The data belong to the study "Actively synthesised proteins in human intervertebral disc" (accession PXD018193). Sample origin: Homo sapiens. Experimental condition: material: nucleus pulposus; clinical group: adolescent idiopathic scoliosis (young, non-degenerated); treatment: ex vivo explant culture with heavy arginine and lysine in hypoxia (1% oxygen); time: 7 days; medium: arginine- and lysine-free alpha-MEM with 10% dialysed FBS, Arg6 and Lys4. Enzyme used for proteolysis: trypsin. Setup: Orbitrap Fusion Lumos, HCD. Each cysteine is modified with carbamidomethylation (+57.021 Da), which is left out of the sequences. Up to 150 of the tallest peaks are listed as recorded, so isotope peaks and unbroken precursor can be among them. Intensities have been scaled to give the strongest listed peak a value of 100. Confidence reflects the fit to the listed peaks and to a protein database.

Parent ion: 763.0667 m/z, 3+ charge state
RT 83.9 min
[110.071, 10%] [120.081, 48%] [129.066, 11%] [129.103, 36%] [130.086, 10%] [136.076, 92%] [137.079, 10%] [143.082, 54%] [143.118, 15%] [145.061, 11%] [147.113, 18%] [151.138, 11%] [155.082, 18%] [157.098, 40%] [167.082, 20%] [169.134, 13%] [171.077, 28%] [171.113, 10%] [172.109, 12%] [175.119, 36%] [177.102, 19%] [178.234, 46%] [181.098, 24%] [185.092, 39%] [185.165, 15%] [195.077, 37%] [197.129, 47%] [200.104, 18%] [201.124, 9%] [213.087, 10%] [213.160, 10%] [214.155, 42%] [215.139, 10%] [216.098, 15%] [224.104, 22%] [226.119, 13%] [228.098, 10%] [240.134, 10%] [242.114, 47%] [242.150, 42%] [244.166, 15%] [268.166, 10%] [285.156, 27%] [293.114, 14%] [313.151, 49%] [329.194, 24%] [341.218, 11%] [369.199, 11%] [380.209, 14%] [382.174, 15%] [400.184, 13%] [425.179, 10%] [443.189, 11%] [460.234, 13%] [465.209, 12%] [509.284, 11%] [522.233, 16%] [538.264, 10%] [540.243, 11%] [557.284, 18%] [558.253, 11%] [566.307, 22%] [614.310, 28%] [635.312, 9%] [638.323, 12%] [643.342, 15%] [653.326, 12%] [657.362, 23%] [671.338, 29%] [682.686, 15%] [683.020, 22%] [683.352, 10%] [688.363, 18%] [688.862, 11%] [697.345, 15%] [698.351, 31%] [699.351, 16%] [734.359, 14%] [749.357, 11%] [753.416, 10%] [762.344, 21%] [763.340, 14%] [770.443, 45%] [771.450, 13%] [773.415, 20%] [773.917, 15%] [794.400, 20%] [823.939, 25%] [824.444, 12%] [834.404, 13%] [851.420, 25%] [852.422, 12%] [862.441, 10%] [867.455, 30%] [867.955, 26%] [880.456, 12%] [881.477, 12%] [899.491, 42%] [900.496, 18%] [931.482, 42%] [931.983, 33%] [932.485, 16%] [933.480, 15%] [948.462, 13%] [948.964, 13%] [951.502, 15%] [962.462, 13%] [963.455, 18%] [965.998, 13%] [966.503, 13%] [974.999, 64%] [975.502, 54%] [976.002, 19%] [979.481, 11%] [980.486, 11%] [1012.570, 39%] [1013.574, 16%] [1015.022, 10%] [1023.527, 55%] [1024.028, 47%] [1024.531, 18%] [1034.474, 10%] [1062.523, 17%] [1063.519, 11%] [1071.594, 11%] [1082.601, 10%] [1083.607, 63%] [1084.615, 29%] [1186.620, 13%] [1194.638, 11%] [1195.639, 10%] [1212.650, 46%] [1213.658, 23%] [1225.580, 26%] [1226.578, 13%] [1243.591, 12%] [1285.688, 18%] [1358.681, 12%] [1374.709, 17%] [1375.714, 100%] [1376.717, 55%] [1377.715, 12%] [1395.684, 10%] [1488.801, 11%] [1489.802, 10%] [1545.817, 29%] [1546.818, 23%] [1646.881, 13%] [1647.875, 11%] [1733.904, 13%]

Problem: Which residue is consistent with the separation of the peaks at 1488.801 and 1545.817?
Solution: Gap of 57.016 observed, consistent with residue mass 57.021 for glycine (G).

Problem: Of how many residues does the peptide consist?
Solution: It has 22 residues.

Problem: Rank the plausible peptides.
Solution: AAVPSGASTGIYEALELR(+6.02)DNDK(+4.03) (99%)

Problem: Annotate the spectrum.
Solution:
| m/z | ion |
|---|---|
| 1375.714 | y11 |
| 136.076 | immonium Y |
| 974.999 | y18²⁺ |
| 1083.607 | y9 |
| 1023.527 | y19²⁺ |
| 1376.717 | y11+i |
| 143.082 | b2 |
| 975.502 | y18²⁺+i |
| 313.151 | int. PSGA |
| 1024.028 | y19²⁺+i |
| 242.114 | int. PSG |
| 197.129 | int. VP |
| 1212.650 | y10 |
| 770.443 | y6 |
| 931.482 | y17²⁺ |
| 214.155 | a3 |
| 242.150 | b3 |
| 899.491 | y7 |
| 157.098 | int. PS-CO |
| 1012.570 | y8 |
| 185.092 | int. PS |
| 931.983 | y17²⁺+i |
| 867.455 | y15²⁺ |
| 1084.615 | y9+i |
| 1545.817 | y13 |
| 867.955 | y15²⁺+i |
| 823.939 | y14²⁺ |
| 657.362 | y5 |
| 1546.818 | y13+i |
| 1213.658 | y10+i |
| 683.020 | y19³⁺+i |
| 224.104 | int. PSG-H2O |
| 773.415 | y13²⁺ |
| 167.082 | int. PS-H2O |
| 976.002 | y18²⁺+2i |
| 1024.531 | y19²⁺+2i |
| 688.363 | y11²⁺ |
| 900.496 | y7+i |
| 932.485 | y17²⁺+2i |
| 1013.574 | y8+i |
| 143.118 | int. AV-CO |
| 216.098 | int. SGA |
| 773.917 | y13²⁺+i |
| 682.686 | y19³⁺ |
| 380.209 | y3 |
| 293.114 | int. YE |
| 169.134 | int. VP-CO |
| 966.503 | y18-H2O²⁺+i |
| 1733.904 | y15 |
| 400.184 | int. PSGAS |
| 771.450 | y6+i |
| 965.998 | y18-H2O²⁺ |
| 1646.881 | y14 |
| 1358.681 | y11-NH3 |
| 1377.715 | y11+2i |
| 824.444 | y14²⁺+i |
| 881.477 | y7-H2O |
| 1647.875 | y14+i |
| 1488.801 | y12 |
| 151.138 | y1 |
| 129.066 | int. GA |
| 1194.638 | y10-H2O |
| 145.061 | int. SG |
| 688.862 | y11²⁺+i |
| 137.079 | immonium Y+i |
| 753.416 | y6-NH3 |
| 683.352 | y19³⁺+2i |
| 1195.639 | y10-H2O+i |
| 268.166 | int. AVP |
| 1015.022 | y19-NH3²⁺ |
| 171.113 | int. AV |
| 1489.802 | y12+i |